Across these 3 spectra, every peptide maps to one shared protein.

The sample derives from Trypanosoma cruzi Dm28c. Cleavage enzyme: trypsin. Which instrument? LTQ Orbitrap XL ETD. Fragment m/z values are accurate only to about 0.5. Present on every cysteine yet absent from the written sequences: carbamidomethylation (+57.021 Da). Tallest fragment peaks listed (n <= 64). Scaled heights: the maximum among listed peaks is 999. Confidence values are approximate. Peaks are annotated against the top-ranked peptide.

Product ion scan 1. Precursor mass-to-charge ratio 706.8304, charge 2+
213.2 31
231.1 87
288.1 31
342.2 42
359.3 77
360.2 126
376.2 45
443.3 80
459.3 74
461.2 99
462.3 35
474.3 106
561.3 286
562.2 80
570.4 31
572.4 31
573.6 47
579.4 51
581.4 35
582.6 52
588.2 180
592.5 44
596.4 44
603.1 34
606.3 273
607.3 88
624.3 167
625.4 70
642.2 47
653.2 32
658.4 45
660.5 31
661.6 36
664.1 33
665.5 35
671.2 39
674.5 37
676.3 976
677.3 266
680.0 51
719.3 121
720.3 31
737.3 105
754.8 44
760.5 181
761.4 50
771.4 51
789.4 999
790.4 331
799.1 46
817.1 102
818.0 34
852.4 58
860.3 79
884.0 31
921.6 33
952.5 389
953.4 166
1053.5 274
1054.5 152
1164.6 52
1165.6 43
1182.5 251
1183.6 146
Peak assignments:
288.1 → y2 +LR
359.3 → y3 +A
474.3 → y4 +D
561.3 → y5 +S
676.3 → y6 +D
789.4 → y7 +I
952.5 → y8 +Y
1053.5 → y9 +T
1182.5 → y10 +E
231.1 → b2 +TE
360.2 → b3 +E
461.2 → b4 +T
624.3 → b5 +Y
737.3 → b6 +I
852.4 → b7 +D
658.4 → y6-H2O
771.4 → y7-H2O
1164.6 → y10-H2O
213.2 → b2-H2O
443.3 → b4-H2O
606.3 → b5-H2O
719.3 → b6-H2O
596.4 → a5
462.3 → b4 isotope
562.2 → y5 isotope
607.3 → b5-H2O isotope
625.4 → b5 isotope
677.3 → y6 isotope
720.3 → b6-H2O isotope
790.4 → y7 isotope
953.4 → y8 isotope
1183.6 → y10 isotope
Candidate: TEETYIDSDALR
Confidence: confident, 99%
Lower-ranked matches: none found

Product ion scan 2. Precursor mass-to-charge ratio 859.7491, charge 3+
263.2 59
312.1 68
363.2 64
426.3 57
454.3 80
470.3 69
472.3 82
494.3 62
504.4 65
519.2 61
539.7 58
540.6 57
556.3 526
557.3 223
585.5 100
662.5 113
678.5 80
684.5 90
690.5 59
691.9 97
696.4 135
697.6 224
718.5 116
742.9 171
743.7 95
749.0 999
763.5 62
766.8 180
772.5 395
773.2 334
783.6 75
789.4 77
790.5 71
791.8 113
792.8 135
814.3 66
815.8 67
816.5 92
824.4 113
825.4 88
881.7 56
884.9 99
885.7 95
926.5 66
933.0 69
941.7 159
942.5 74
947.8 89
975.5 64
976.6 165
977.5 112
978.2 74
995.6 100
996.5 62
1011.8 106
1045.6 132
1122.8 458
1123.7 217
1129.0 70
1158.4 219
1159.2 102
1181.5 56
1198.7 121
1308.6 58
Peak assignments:
556.3 → y4
684.5 → y5 +Q
926.5 → y7 +NQ
1198.7 → y10 +GSQ
763.5 → y14++
791.8 → y15++ +G
884.9 → y17++ +AD
941.7 → y18++ +I
1045.6 → y20++ +HA
697.6 → y20+++
1122.8 → y22++ +PG
749.0 → y22+++
1158.4 → y23++ +A
772.5 → y23+++
263.2 → b2 +YV
696.4 → b7
995.6 → b10 +IAD
1308.6 → b14
947.8 → b20++
1011.8 → b21++ +Q
1181.5 → y10-NH3
470.3 → b5-H2O
678.5 → b7-H2O
557.3 → y4 isotope
996.5 → b10 isotope
Candidate: YVAPGHAIADGAGQAGSQNQQPHFR
Confidence: confident, 99%
Lower-ranked matches: none found

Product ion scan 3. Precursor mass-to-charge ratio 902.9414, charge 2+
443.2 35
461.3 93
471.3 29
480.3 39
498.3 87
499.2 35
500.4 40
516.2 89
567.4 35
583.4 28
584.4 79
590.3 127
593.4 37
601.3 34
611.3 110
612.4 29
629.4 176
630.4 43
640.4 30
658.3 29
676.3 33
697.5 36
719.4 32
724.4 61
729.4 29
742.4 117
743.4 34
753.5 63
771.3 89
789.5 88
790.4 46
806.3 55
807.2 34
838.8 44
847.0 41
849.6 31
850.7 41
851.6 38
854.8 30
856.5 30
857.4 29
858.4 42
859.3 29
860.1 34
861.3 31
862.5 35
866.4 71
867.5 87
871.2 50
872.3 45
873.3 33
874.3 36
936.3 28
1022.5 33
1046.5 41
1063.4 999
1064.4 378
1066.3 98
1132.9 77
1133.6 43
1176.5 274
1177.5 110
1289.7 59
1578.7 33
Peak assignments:
461.3 → y4
590.3 → y5 +E
719.4 → y6 +E
806.3 → y7 +S
1063.4 → y9 +CP
1176.5 → y10 +L
1289.7 → y11 +L
1578.7 → y14 +SSD
516.2 → b5
629.4 → b6 +L
742.4 → b7 +L
1046.5 → y9-NH3
498.3 → b5-H2O
611.3 → b6-H2O
724.4 → b7-H2O
601.3 → a6
612.4 → b6-H2O isotope
630.4 → b6 isotope
743.4 → b7 isotope
807.2 → y7 isotope
1064.4 → y9 isotope
1177.5 → y10 isotope
Candidate: LISSDLLCPSEESAQR
Confidence: confident, 98%
Lower-ranked matches: none found

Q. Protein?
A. C2H2-type domain-containing protein (TCDM_03018, V5BKE4).

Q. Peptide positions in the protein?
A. LISSDLLCPSEESAQR (22-37), YVAPGHAIADGAGQAGSQNQQPHFR (41-65), TEETYIDSDALR (285-296).

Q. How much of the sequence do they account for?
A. The coverage comes to 53 of 462 residues, or 11%.